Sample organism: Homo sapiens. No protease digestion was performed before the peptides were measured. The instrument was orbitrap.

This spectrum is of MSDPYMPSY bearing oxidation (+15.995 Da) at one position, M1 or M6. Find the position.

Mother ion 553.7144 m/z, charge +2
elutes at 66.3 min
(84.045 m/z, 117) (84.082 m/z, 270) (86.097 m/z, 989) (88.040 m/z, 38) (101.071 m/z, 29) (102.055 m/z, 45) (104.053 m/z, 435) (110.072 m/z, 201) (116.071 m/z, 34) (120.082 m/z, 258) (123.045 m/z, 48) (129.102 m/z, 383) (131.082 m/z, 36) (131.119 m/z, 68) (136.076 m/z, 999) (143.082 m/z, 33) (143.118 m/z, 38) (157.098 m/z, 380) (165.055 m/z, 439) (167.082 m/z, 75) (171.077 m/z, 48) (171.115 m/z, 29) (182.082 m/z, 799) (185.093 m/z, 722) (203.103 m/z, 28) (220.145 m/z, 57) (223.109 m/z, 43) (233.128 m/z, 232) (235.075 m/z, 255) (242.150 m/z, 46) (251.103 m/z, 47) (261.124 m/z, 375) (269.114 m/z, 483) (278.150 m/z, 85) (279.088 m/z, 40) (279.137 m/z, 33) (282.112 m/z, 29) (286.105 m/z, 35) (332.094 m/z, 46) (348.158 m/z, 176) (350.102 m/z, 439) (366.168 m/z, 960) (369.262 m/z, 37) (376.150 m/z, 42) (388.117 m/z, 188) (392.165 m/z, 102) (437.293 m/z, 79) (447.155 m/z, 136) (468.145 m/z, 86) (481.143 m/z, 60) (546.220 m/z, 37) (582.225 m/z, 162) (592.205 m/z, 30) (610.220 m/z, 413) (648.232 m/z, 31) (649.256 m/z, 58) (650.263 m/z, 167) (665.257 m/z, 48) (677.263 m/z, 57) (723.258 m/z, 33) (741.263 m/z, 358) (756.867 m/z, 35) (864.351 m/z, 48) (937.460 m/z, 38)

Judged by b2 at 235.075, b3 at 350.102 and b5 at 610.220, the fit is to M1 and not to M6. The location is M1: M[+15.9949]SDPYMPSY.

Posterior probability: 0.99
Peak assignments: {"88.040": "imm. D", "104.053": "imm. M", "136.076": "imm. Y", "157.098": "internal PS-CO", "167.082": "internal PS-H2O", "171.077": "b2-CH4SO", "182.082": "y1", "185.093": "internal PS", "233.128": "internal PY-CO", "235.075": "b2", "251.103": "y2-H2O", "261.124": "internal PY", "269.114": "y2", "286.105": "b3-CH4SO", "332.094": "b3-H2O", "348.158": "y3-H2O", "350.102": "b3", "366.168": "y3", "376.150": "internal DPY", "392.165": "internal PYM", "447.155": "b4", "546.220": "b5-CH4SO", "582.225": "a5", "592.205": "b5-H2O", "610.220": "b5", "677.263": "b6-CH4SO", "723.258": "b6-H2O", "741.263": "b6"}